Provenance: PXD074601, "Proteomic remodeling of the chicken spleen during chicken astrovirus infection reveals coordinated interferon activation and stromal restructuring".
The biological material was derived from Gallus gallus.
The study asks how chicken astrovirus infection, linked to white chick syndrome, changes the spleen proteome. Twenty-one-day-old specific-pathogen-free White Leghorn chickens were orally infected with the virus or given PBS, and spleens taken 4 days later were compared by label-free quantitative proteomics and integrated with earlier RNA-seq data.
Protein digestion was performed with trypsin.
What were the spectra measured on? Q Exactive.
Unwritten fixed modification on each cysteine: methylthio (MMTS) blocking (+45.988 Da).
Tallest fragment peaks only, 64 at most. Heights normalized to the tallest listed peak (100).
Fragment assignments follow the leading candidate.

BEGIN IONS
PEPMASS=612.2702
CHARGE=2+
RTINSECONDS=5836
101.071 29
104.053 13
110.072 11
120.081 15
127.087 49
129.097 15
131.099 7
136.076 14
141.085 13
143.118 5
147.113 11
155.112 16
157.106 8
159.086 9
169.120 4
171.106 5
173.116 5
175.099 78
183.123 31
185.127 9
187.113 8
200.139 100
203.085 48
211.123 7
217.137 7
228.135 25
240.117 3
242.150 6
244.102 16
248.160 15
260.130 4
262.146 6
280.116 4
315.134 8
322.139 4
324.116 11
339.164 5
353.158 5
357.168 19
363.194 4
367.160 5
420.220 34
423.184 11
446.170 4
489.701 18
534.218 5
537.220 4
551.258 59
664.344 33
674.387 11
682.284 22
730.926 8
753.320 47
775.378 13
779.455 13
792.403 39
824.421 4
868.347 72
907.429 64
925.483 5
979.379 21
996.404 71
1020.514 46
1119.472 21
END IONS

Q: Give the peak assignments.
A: y2 +CR = 324.116 | y3 +V = 423.184 | y5 +MQ = 682.284 | y6 +A = 753.320 | y7 +D = 868.347 | y8 +Q = 996.404 | b2 +NL = 228.135 | y4-NH3 = 534.218 | y8-NH3 = 979.379 | y8-H2O++ = 489.701 | b3-NH3 = 339.164 | a2 = 200.139 | QDAM internal = 446.170 | Q immonium = 101.071 | M immonium = 104.053

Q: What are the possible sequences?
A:
* NLQDAMQVCR - 99%

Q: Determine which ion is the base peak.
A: You are looking at a2 at m/z 200.139, which corresponds to the first 2 residues (NL), charge 1+, minus CO.